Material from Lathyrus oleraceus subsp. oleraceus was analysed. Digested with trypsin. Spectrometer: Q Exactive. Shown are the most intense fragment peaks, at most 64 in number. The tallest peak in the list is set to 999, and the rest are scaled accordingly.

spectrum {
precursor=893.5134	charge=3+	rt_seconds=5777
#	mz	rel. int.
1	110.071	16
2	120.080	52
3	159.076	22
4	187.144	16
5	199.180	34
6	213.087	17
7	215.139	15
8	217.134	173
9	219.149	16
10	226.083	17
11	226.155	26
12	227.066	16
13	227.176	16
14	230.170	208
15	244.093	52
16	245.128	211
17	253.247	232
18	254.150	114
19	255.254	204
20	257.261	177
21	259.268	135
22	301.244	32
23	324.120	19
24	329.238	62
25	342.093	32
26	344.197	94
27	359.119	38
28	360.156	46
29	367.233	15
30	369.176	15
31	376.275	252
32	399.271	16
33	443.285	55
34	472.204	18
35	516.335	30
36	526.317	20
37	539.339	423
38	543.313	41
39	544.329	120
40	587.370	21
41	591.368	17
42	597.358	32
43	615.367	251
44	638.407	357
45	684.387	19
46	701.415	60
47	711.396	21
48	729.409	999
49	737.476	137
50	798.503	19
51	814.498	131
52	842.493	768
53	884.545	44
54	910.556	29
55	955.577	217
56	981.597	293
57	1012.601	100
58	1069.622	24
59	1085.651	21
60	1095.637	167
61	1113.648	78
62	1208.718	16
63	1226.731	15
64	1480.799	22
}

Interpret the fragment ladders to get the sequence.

The neutral mass calculated from the precursor m/z 893.5134 and charge 3+ is 2677.518 Da.

From a start of water plus a proton (19.018), the y ions read from the C-terminal end:
y1 376.275: +357.257 = K(+229.16)
y2 539.339: +163.064 = Y
y3 638.407: +99.068 = V
y4 737.476: +99.069 = V
y5 884.545: +147.069 = F
y6 981.597: +97.052 = P
Whole peptide (MH+) minus the last y ion: 1696.93 = residues left unassigned

We read the b series from the N-terminus, starting from a proton (1.007):
b1 329.238: +328.231 = V with the terminal +229.16
b2 443.285: +114.047 = N
b3 544.329: +101.044 = T
b4 615.367: +71.038 = A
b5 729.409: +114.042 = N
b6 842.493: +113.084 = L/I
b7 955.577: +113.084 = L/I
b8 1012.601: +57.024 = G
b9 1113.648: +101.047 = T
b10 1226.731: +113.083 = L/I

b 1226.731 plus y 981.597 differs from the neutral mass plus two protons by 471.20 = residues left unassigned

Partial sequence: [TMT6plex]-VNTANLLGTL[471.20]PFVVYK[TMT6plex]. L = Leu or Ile.

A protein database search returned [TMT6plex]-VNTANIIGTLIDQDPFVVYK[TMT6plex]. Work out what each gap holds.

IDQD weighs 471.197, for the gap of 471.20.
The peptide's calculated mass is 2677.510 Da.

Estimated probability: 0.99
Matched peaks:
m/z 120.080: immonium F
m/z 159.076: internal GT
m/z 187.144: internal TL-CO
m/z 199.180: internal II-CO
m/z 213.087: internal DP
m/z 215.139: internal TL
m/z 217.134: internal PF-CO
m/z 227.176: internal II
m/z 230.170: tag ion
m/z 244.093: internal DQ
m/z 245.128: internal PF
m/z 301.244: a1
m/z 329.238: b1
m/z 344.197: internal PFV
m/z 359.119: internal DQD
m/z 360.156: internal DPF
m/z 376.275: y1
m/z 443.285: b2
m/z 472.204: internal IDQD
m/z 516.335: a3
m/z 526.317: b3-H2O
m/z 539.339: y2
m/z 544.329: b3
m/z 587.370: a4
m/z 597.358: b4-H2O
m/z 615.367: b4
m/z 638.407: y3
m/z 701.415: a5
m/z 711.396: b5-H2O
m/z 729.409: b5
m/z 737.476: y4
m/z 814.498: a6
m/z 842.493: b6
m/z 884.545: y5
m/z 955.577: b7
m/z 981.597: y6
m/z 1012.601: b8
m/z 1085.651: a9
m/z 1095.637: b9-H2O
m/z 1113.648: b9
m/z 1208.718: b10-H2O
m/z 1226.731: b10